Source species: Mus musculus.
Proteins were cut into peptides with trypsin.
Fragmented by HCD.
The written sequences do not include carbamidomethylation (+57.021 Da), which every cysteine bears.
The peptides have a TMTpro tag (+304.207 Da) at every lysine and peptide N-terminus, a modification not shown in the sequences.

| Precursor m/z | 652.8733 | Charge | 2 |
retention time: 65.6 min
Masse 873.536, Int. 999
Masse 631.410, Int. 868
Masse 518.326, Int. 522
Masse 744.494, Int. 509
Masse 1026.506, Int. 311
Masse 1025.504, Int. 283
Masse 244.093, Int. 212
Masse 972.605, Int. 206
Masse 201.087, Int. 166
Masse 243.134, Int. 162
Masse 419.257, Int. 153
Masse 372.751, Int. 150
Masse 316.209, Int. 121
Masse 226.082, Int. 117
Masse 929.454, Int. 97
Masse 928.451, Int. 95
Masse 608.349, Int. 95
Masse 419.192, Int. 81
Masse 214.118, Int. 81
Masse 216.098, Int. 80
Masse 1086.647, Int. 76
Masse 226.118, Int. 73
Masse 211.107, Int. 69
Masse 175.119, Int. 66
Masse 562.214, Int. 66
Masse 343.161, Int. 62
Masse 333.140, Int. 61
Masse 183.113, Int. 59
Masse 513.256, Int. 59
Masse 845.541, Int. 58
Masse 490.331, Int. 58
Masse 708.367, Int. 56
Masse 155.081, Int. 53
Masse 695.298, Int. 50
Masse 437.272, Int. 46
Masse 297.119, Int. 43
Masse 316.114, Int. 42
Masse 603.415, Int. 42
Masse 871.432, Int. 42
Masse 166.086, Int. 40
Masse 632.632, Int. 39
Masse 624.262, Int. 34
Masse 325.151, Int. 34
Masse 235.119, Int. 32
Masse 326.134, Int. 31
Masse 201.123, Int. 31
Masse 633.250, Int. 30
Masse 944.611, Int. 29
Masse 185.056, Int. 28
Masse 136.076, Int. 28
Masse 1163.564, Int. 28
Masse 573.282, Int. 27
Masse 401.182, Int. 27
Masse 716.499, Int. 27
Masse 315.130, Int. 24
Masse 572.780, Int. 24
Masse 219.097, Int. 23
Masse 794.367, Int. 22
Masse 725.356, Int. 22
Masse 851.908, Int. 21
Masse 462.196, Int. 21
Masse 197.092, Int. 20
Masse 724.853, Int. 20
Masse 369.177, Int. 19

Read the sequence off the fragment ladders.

Given a precursor m/z of 652.8733 and a charge of 2+, the neutral mass equals 1303.732 Da.

b series (read from the N-terminus; start 1.007, a proton):
b1 419.257: +418.250 = N with the terminal +304.21
b2 518.326: +99.069 = V
b3 631.410: +113.084 = L/I
b4 744.494: +113.084 = L/I
b5 873.536: +129.042 = E
b6 972.605: +99.069 = V
b7 1086.647: +114.042 = N
From the last b ion to the whole peptide (MH+, less water): 200.08 = a gap that could be A + E

The steps fix NVLLEVN{200.08}, where a mass stands for residues that they leave open. L is written for L/I.

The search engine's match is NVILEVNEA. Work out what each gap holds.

EA weighs 200.080, for the gap of 200.08.
Whole peptide: calculated 1303.731 Da, measured 1303.732.

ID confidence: high, 99%
What each peak is: 201.087 [y2-H2O] | 214.118 [internal VN] | 216.098 [internal NE-CO] | 219.097 [y2] | 226.082 [internal NE-H2O] | 243.134 [internal LE] | 244.093 [internal NE] | 315.130 [y3-H2O] | 316.114 [y3-NH3] | 325.151 [internal EVN-H2O] | 333.140 [y3] | 343.161 [internal EVN] | 419.257 [b1] | 490.331 [a2] | 518.326 [b2] | 603.415 [a3] | 631.410 [b3] | 716.499 [a4] | 744.494 [b4] | 845.541 [a5] | 873.536 [b5] | 944.611 [a6] | 972.605 [b6] | 1086.647 [b7]